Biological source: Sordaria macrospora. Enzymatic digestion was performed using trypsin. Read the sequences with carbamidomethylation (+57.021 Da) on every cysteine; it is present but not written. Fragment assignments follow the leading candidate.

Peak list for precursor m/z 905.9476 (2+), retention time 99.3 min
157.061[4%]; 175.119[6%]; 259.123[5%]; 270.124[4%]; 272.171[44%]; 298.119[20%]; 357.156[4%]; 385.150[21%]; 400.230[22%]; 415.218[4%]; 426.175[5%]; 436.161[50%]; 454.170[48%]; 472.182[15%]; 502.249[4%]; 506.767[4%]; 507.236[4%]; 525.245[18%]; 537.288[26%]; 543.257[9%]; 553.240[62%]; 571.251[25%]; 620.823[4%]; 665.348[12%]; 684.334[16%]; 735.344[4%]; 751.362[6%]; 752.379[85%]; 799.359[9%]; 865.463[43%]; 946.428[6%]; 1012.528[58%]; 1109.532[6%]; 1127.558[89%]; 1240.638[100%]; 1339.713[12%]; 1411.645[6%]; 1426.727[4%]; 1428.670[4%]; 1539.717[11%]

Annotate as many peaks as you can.
| m/z | ion |
|---|---|
| 175.12 | y1 +R |
| 272.17 | y2 +P |
| 400.23 | y3 +Q |
| 537.29 | y4 +H |
| 665.35 | y5 +Q |
| 752.38 | y6 +S |
| 865.46 | y7 +I |
| 1012.53 | y8 +F |
| 506.77 | y8(2+) |
| 1127.56 | y9 +D |
| 1240.64 | y10 +L |
| 620.82 | y10(2+) |
| 1339.71 | y11 +V |
| 298.12 | b2 +[-17.0265]-QW |
| 385.15 | b3 +S |
| 472.18 | b4 +S |
| 571.25 | b5 +V |
| 684.33 | b6 +L |
| 799.36 | b7 +D |
| 946.43 | b8 +F |
| 1539.72 | b13 |
| 454.17 | b4-18 |
| 553.24 | b5-18 |
| 270.12 | a2 |
| 357.16 | a3 |
| 543.26 | a5 |
| 415.22 | internal SVLD |

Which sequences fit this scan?
1. [-17.0265]-QWSSVLDFISQHQPR (0.99)